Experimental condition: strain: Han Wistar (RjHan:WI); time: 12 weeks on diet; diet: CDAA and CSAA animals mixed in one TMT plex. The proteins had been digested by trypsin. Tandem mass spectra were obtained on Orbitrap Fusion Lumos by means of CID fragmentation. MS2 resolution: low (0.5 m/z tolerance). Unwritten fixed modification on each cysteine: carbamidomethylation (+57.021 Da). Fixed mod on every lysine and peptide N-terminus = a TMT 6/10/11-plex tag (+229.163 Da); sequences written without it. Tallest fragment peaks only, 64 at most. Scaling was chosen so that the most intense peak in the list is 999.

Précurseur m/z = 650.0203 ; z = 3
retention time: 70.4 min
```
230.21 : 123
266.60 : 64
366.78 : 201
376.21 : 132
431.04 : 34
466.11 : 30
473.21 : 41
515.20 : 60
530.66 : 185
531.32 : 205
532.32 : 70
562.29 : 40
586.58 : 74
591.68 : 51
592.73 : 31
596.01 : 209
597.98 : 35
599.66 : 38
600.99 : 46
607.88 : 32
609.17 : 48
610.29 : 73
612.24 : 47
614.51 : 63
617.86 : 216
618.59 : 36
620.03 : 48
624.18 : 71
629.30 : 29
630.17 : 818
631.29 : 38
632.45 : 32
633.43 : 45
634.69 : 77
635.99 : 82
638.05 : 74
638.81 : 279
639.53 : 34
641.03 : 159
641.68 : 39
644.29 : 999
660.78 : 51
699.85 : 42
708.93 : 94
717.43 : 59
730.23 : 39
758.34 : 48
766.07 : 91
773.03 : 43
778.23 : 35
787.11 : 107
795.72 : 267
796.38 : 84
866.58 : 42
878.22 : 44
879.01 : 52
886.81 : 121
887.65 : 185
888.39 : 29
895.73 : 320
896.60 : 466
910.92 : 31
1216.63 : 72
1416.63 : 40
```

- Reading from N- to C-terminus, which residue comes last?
  That is lysine (K).

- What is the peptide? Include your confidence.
  ERNEELSEAERK
Reliability: secure, 99%
Close rivals: none close

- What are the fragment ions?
  376.21 is y1; 366.78 is y4++; 531.32 is y7++; 596.01 is y8++; 717.43 is y10++; 795.72 is y11++; 530.66 is y11+++; 515.20 is b2; 629.30 is b3; 758.34 is b4; 887.65 is b5; 1216.63 is b8; 1416.63 is b10; 708.93 is b10++; 787.11 is b11++; 612.24 is b3-NH3

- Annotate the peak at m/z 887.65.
  Assignment for m/z 887.65: b5, i.e. the first 5 residues (ERNEE), charge 1+.

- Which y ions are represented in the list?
  y1, y4, y7, y8, y10 and y11.

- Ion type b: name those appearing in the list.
  b2, b3, b4, b5, b8, b10 and b11.

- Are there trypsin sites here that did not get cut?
  2 missed: after R2 and R11.